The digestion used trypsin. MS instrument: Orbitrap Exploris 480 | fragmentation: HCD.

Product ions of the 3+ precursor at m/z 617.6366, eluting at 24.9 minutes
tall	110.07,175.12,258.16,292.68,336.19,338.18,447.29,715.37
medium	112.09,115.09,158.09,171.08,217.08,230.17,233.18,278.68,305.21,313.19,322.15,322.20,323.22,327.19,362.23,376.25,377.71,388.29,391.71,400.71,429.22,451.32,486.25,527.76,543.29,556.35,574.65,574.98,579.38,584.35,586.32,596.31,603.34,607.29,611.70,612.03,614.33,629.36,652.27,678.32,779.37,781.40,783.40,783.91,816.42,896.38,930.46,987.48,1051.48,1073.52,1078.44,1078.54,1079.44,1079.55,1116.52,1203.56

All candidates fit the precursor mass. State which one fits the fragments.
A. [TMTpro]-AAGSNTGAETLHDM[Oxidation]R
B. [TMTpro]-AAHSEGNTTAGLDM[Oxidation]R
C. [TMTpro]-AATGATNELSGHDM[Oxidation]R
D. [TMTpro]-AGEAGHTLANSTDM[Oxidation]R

B; [TMTpro]-AAHSEGNTTAGLDM[Oxidation]R. Compare the matched b and y ions: 4 for A, 14 for B, 4 for C and 3 for D.

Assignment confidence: firm, 99%
Peaks accounted for:
ion	m/z
H immonium	110.07
R-NH3 immonium	112.09
y1-NH3	158.09
y1	175.12
int(SE)	217.08
y2-CH4SO	258.16
b3^2	292.68
whole tag	305.21
y2	322.15
b4-H2O^2	327.19
b4^2	336.19
b1	376.25
b5-H2O^2	391.71
b5^2	400.71
b6^2	429.22
b2	447.29
b7^2	486.25
b8-H2O^2	527.76
y5-CH4SO	543.29
a3	556.35
b3	584.35
y5	607.29
y6-CH4SO	614.33
y6	678.32
y7-CH4SO	715.37
y7	779.37
y8-CH4SO	816.42
y9-CH4SO	930.46
y10-CH4SO	987.48
y10	1051.48
y11-CH4SO	1116.52
y12-CH4SO	1203.56